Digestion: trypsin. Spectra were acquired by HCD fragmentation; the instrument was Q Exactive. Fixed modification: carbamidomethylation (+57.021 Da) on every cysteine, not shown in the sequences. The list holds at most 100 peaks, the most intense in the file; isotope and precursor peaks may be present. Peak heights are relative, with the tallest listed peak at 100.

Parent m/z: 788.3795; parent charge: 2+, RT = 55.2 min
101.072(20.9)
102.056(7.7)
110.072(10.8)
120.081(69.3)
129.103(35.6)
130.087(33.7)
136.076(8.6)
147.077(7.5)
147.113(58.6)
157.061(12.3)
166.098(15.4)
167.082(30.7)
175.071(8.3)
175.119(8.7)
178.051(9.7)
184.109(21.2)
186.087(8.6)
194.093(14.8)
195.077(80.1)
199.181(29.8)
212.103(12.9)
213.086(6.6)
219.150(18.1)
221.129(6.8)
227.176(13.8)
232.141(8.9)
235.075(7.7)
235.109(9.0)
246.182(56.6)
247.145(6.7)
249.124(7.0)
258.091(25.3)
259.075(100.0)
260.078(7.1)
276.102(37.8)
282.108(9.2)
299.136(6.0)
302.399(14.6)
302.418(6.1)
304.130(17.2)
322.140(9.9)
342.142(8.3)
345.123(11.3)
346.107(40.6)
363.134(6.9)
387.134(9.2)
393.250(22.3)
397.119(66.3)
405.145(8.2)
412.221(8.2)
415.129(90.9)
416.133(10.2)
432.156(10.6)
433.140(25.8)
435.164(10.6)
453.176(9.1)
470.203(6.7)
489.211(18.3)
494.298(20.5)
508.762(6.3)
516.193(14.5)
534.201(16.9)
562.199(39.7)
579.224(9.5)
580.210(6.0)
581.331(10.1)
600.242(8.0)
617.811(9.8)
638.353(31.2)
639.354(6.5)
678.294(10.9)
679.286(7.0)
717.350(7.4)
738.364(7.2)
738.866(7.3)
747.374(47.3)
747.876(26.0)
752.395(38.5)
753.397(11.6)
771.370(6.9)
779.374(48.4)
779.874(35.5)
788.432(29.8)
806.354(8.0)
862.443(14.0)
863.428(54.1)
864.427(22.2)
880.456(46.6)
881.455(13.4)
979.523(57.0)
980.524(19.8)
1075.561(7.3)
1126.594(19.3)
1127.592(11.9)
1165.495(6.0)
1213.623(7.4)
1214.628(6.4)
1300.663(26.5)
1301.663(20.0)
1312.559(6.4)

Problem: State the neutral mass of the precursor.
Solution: The expression (m/z − 1.00728) × 2 evaluates to 1574.744 Da.

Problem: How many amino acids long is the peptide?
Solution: 14 amino acid residues.

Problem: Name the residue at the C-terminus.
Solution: K, lysine.

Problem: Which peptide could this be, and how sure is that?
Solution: QM(ox)SSFVQNGSTFVK (99%)

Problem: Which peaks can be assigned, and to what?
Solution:
147.113	y1
246.182	y2
393.250	y3
494.298	y4
581.331	y5
638.353	y6
752.395	y7
880.456	y8
979.523	y9
1126.594	y10
1213.623	y11
1300.663	y12
276.102	b2
363.134	b3
129.103	y1-H2O
130.087	y1-NH3
862.443	y8-H2O
863.428	y8-NH3
212.103	b2-CH4SO
258.091	b2-H2O
259.075	b2-NH3
299.136	b3-CH4SO
345.123	b3-H2O
346.107	b3-NH3
432.156	b4-H2O
433.140	b4-NH3
579.224	b5-H2O
580.210	b5-NH3
678.294	b6-H2O
806.354	b7-H2O
1165.495	b11-H2O
1312.559	b12-H2O
101.072	a1
779.374	precursor-H2O²⁺
147.077	internal SS-CO
157.061	internal SS-H2O
175.071	internal SS
219.150	internal FV-CO
221.129	internal TF-CO
235.075	internal M(ox)S
235.109	internal SF
247.145	internal FV
249.124	internal TF
304.130	internal SSF-H2O
322.140	internal SSF
120.081	imm. F
260.078	b2-NH3 iso1
639.354	y6 iso1
753.397	y7 iso1
779.874	precursor-H2O²⁺ iso1
864.427	y8-NH3 iso1
881.455	y8 iso1
980.524	y9 iso1
1127.592	y10 iso1
1214.628	y11 iso1
1301.663	y12 iso1